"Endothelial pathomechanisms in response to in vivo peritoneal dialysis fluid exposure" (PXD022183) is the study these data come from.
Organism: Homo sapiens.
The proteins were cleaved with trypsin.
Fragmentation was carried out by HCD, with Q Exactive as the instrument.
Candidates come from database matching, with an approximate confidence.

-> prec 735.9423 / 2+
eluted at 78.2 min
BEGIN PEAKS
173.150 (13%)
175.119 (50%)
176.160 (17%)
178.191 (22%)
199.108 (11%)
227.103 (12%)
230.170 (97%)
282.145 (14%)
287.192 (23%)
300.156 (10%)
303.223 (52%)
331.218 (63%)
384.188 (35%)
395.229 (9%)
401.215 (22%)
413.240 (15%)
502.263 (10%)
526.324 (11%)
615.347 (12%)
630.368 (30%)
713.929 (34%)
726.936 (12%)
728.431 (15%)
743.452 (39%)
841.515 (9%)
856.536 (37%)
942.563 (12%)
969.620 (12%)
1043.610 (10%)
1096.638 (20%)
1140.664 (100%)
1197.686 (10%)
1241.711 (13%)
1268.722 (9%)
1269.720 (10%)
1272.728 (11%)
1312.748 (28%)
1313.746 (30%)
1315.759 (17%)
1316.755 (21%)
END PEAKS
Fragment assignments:
- y1, 175.119
- y3, 401.215
- y4, 502.263
- y5, 615.347
- y6, 728.431
- y7, 841.515
- y8, 942.563
- y9, 1043.610
- y10, 1140.664
- b1, 331.218
- b4, 630.368
- b5, 743.452
- b6, 856.536
- b7, 969.620
- y3-NH3, 384.188
- a1, 303.223
- parent-H2O^2, 726.936
- int. PT, 199.108
- int. PE, 227.103
- int. PTT-H2O, 282.145
- int. PTT, 300.156
- int. PTTI, 413.240
- int. PTTIL, 526.324
- intact tag, 230.170
Proposed peptides:
- (tmt)-TPTTILLTPER, secure, 99%
Chemical formula: C63[13C]4H116N15[15N]O20; Calculated monoisotopic mass: 1469.8656 Da; Matched intensity: 71%; Bond coverage: 9 of 10; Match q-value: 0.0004; Order not fixed by the main ion series: P9-E10